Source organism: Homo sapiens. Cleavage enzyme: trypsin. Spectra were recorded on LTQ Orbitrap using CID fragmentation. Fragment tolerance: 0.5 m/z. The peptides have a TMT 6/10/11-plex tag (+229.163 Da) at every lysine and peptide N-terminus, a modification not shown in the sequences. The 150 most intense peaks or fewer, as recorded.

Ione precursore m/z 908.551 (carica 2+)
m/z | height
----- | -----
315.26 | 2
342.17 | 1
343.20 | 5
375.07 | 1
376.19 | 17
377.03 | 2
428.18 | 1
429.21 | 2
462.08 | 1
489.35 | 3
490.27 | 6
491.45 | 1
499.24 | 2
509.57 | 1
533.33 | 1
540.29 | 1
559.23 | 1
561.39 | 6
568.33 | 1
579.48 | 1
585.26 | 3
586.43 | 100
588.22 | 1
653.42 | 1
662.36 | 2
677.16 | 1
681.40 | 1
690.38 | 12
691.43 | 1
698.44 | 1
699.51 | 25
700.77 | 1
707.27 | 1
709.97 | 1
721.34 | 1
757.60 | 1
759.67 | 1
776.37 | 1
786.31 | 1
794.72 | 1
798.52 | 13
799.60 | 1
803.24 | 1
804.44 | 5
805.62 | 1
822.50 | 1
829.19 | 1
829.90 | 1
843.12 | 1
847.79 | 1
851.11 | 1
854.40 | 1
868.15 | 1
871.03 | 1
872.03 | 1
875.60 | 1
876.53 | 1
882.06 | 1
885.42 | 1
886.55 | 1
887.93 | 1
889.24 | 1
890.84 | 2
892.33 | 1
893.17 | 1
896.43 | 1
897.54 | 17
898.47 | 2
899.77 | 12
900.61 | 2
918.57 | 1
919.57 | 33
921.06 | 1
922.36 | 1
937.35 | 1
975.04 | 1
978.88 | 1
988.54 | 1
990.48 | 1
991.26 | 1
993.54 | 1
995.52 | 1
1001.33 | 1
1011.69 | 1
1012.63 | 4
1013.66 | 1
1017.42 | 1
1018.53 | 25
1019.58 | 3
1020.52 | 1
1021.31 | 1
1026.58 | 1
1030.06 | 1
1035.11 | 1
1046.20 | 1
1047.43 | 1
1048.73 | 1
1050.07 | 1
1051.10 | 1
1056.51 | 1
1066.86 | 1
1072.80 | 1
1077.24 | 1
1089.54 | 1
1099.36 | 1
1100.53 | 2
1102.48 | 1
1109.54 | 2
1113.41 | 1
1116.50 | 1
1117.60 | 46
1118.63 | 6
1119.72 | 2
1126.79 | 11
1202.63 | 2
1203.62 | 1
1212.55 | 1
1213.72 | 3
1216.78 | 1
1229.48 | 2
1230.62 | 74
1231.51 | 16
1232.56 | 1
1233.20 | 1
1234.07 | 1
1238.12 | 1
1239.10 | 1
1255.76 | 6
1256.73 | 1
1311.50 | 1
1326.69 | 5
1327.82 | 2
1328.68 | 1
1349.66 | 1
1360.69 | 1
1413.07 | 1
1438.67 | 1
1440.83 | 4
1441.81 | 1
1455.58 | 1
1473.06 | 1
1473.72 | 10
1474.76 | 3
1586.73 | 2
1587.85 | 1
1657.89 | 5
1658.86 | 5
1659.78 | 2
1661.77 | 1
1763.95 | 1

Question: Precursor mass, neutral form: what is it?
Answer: 1815.087 Da, where the mass equals 2 times (m/z − 1.00728).

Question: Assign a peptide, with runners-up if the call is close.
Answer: IFAENDVVIPLK
Est. probability: 99%

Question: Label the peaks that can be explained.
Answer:
376.19: y1
489.35: y2
586.43: y3
699.51: y4
798.52: y5
897.54: y6
1012.63: y7
1126.79: y8
1255.76: y9
1326.69: y10
1473.72: y11
343.20: b1
490.27: b2
561.39: b3
690.38: b4
804.44: b5
919.57: b6
1018.53: b7
1117.60: b8
1230.62: b9
1440.83: b11
1213.72: b9-NH3
662.36: a4
899.77: prec-H2O^2+
377.03: y1 isotope
491.45: b2 isotope
691.43: b4 isotope
799.60: y5 isotope
805.62: b5 isotope
898.47: y6 isotope
1013.66: y7 isotope
1019.58: b7 isotope
1118.63: b8 isotope
1231.51: b9 isotope
1256.73: y9 isotope
1441.81: b11 isotope
1474.76: y11 isotope

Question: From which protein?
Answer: Carboxymethylenebutenolidase homolog (CMBL, Q96DG6), residues 174 to 185.

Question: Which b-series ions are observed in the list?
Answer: b1, b2, b3, b4, b5, b6, b7, b8, b9 and b11.